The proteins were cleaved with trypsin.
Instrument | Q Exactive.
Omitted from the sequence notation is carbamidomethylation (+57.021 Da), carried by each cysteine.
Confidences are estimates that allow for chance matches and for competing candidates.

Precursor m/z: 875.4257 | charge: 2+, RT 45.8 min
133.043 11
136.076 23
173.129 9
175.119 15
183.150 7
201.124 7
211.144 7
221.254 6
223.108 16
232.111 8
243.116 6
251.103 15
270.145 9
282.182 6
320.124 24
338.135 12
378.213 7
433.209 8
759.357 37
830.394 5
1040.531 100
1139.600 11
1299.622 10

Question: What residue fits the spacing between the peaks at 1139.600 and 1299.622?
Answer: The peaks are 160.022 apart, matching cysteine (C) with carbamidomethylation with residue mass 160.031.

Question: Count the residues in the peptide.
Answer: It contains 17 residues.

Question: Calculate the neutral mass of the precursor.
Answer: From (m/z − 1.00728) × 2 we get 1748.837 Da.

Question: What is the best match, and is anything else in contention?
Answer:
#1 SYSLCVPLAPGAGCAAR, probability 99%

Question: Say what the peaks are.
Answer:
y(1)+: 175.119
y(8)+: 759.357
y(9)+: 830.394
y(11)+: 1040.531
y(12)+: 1139.600
y(13)+: 1299.622
b(2)+: 251.103
b(3)+: 338.135
b(3)-H2O+: 320.124
b(4)-H2O+: 433.209
a(2)+: 223.108
internal SL-CO: 173.129
internal PL-CO: 183.150
internal SL: 201.124
internal PL: 211.144
internal PLA: 282.182
imm C(cam): 133.043
imm Y: 136.076

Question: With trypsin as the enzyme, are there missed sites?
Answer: No.